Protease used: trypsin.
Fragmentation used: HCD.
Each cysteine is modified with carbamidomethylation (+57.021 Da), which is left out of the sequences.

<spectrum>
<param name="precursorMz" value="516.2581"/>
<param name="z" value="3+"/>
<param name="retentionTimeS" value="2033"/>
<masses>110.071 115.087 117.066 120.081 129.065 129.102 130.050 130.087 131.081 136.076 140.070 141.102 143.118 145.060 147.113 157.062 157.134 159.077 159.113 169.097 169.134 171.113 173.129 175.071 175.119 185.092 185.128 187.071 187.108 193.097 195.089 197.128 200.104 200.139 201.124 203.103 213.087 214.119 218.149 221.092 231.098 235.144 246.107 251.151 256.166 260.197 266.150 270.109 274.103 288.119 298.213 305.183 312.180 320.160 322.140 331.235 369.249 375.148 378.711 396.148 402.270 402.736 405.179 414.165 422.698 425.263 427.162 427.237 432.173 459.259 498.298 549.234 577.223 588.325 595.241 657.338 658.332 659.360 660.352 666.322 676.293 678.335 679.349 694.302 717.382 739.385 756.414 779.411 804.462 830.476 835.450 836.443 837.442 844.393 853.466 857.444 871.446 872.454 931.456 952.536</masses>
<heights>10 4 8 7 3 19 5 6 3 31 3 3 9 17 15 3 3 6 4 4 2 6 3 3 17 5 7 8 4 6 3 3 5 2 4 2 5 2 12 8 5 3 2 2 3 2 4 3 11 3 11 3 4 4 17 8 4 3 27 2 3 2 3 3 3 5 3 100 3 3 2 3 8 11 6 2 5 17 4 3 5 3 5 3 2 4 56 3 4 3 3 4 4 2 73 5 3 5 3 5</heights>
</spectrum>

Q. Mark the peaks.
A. 175.12 (y1 +R), 312.18 (y2 +H), 425.26 (y3 +L), 588.33 (y4 +Y), 659.36 (y5 +A), 756.41 (y6 +P), 378.71 (y6 2+), 853.47 (y7 +P), 427.24 (y7 2+), 952.54 (y8 +V), 145.06 (b2 +SG), 274.10 (b3 +E), 375.15 (b4 +T), 432.17 (b5 +G), 595.24 (b6 +Y), 694.30 (b7 +V), 739.39 (y6-NH3), 836.44 (y7-NH3), 414.17 (b5-H2O), 577.22 (b6-H2O), 676.29 (b7-H2O), 117.07 (a2), 246.11 (a3), 131.08 (int TG-CO), 141.10 (int PA-CO), 159.08 (int TG), 169.10 (int PA), 169.13 (int VP-CO), 187.07 (int GE), 193.10 (int GY-CO), 197.13 (int VP), 203.10 (int ET-CO), 213.09 (int ET-H2O), 221.09 (int GY), 231.10 (int ET), 251.15 (int LH), 266.15 (int PPA), 270.11 (int GET-H2O), 288.12 (int GET), 320.16 (int GYV), 322.14 (int TGY), 110.07 (H immonium), 136.08 (Y immonium), 837.44 (y7-NH3 isotope)

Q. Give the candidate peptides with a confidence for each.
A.
1. SGETGYVPPAYLHR: 99%

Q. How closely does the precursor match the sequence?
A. Referenced to the computed m/z of 516.2598, the error is -3.3 ppm.

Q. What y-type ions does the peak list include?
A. y1, y2, y3, y4, y5, y6, y7 and y8.

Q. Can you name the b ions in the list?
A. b2, b3, b4, b5, b6 and b7.